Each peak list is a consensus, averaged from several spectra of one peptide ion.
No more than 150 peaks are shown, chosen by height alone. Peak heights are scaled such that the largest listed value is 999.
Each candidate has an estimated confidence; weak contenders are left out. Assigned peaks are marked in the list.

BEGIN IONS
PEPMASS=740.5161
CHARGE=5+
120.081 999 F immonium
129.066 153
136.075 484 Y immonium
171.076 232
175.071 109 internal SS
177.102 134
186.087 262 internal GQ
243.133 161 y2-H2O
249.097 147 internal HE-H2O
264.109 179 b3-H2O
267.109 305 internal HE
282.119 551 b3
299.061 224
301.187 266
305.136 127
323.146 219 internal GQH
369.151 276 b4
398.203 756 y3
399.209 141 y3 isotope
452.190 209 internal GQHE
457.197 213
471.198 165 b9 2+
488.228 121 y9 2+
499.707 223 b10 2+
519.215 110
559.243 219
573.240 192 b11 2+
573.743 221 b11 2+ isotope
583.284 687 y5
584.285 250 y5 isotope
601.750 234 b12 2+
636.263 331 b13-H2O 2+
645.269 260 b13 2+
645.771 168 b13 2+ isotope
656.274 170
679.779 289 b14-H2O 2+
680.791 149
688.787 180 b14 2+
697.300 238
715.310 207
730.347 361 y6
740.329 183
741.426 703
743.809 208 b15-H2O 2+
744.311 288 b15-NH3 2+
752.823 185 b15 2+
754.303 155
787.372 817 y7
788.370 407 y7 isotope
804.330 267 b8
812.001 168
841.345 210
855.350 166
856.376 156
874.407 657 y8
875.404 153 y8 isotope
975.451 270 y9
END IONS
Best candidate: SGHSSYGQHGFGSSQSSGYGQHGSSSGQTSGFGQHEL
Posterior probability: 90%
Could also be: none
Modified residues: none
Explained intensity: 74%
Backbone bonds with an ion: 16 of 36
Organism: Homo sapiens

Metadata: The sample was sourced from Homo sapiens. Ions fragmented via HCD.